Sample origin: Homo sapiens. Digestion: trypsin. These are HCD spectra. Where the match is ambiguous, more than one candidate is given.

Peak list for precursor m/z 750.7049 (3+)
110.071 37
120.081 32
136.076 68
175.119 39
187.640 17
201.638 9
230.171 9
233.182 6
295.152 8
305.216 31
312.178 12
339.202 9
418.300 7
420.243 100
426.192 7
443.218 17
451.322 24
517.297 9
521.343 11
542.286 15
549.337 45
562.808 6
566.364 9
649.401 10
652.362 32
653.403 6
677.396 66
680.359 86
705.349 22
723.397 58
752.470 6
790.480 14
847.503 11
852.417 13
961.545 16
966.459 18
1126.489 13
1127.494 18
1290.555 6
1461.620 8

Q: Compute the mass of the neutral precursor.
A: 2249.093 Da, from (m/z − 1.00728) × 3.

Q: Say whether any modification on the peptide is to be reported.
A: Yes, it has a TMTpro tag on the N-terminus and carbamidomethylation on C8.

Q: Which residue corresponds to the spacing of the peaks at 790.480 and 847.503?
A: Gap of 57.023 observed, consistent with residue mass 57.021 for glycine (G).

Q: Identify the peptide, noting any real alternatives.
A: [TMTpro]-PFQLGNYC[Carbamidomethyl]NFYVMHR
P(correct): 99%
Alternatives: nothing close

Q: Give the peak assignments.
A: 175.119 = y1; 312.178 = y2; 443.218 = y3; 542.286 = y4; 705.349 = y5; 852.417 = y6; 966.459 = y7; 1126.489 = y8; 549.337 = b2; 677.396 = b3; 790.480 = b4; 847.503 = b5; 961.545 = b6; 295.152 = y2-NH3; 426.192 = y3-NH3; 521.343 = a2; 649.401 = a3; 110.071 = imm H; 120.081 = imm F; 136.076 = imm Y; 305.216 = tag ion; 1127.494 = y8 iso1

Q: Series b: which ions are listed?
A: b2, b3, b4, b5 and b6.